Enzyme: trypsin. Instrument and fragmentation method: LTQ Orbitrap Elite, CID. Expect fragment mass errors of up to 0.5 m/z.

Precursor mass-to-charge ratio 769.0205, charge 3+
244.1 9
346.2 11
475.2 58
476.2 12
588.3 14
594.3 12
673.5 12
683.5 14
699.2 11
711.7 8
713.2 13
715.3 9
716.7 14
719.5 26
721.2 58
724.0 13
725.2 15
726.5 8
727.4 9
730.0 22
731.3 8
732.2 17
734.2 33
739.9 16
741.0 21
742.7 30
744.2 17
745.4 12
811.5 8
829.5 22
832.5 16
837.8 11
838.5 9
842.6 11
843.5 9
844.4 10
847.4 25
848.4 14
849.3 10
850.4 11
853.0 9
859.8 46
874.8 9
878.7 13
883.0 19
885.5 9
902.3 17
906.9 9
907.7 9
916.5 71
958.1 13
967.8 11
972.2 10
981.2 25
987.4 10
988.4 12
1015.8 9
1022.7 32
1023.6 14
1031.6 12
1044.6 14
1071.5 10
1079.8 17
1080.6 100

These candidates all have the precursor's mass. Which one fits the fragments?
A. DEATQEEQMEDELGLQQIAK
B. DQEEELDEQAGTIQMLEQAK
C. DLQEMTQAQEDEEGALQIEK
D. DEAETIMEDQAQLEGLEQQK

B, namely DQEEELDEQAGTIQMLEQAK. The b and y ion matches total 0 for A, 13 for B, 1 for C and 0 for D.

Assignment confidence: near certain, 99%
Ions assigned: 346.2 [y3]; 475.2 [y4]; 588.3 [y5]; 719.5 [y6]; 847.4 [y7]; 724.0 [y13++]; 837.8 [y15++]; 1031.6 [y18++]; 244.1 [b2]; 744.2 [b6]; 988.4 [b8]; 594.3 [b10++]; 673.5 [b12++]; 730.0 [b13++]; 859.8 [b15++]; 1022.7 [y18-H2O++]; 721.2 [b13-H2O++]; 1044.6 [b18++ or y9-NH3]; 476.2 [y4 13C]; 848.4 [y7 13C]